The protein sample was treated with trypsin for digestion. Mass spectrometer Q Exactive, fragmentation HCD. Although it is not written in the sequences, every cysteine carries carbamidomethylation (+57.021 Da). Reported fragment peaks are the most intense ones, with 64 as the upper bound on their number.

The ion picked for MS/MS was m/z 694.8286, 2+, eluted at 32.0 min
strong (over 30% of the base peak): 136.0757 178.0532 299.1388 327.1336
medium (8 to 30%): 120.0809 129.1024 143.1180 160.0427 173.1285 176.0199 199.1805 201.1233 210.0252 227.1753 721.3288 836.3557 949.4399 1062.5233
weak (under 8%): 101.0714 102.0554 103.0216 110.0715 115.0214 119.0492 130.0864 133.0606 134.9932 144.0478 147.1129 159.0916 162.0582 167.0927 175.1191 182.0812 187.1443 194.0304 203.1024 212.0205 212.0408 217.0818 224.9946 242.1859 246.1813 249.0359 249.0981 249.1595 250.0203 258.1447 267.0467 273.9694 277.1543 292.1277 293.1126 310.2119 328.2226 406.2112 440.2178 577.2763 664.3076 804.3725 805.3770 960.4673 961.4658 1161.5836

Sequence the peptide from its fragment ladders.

The precursor has m/z 694.8286 and charge 2+, which gives a neutral mass of 1387.643 Da.

y series, C-terminal end first, starting from the mass of water plus a proton (19.018):
y1 147.1129: +128.0951 = K
y2 246.1813: +99.0684 = V
y3 406.2112: +160.0299 = C(+57.02)
y5 577.2763: +171.0651 = a gap that may be G + N (this step gives no order)
y6 664.3076: +87.0313 = S
y7 721.3288: +57.0212 = G
y8 836.3557: +115.0269 = D
y9 949.4399: +113.0842 = L/I
y10 1062.5233: +113.0834 = L/I
From the last y ion to the intact peptide (MH+): 326.13 = possibly Y + Y

b series, read from the N-terminus, starting from a proton (1.007):
b2 327.1336: +326.1263 = possibly Y + Y
b3 440.2178: +113.0842 = L/I

Partial sequence: (326.1263 Da)LLDGS(171.0651 Da)CVK. L = Leu or Ile.

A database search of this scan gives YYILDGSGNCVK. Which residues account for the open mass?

326.1263 = YY (calculated 326.127)
171.0651 = GN (calculated 171.064)
Total: 1387.644 Da calculated, 1387.643 Da from the precursor.

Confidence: near certain
Ion assignments:
129.1024 y1-H2O
130.0864 y1-NH3
136.0757 imm. Y
147.1129 y1
199.1805 IL-CO internal
227.1753 IL internal
246.1813 y2
249.1595 YI-CO internal
277.1543 YI internal
299.1388 a2
327.1336 b2
406.2112 y3
440.2178 b3
577.2763 y5
664.3076 y6
721.3288 y7
836.3557 y8
949.4399 y9
1062.5233 y10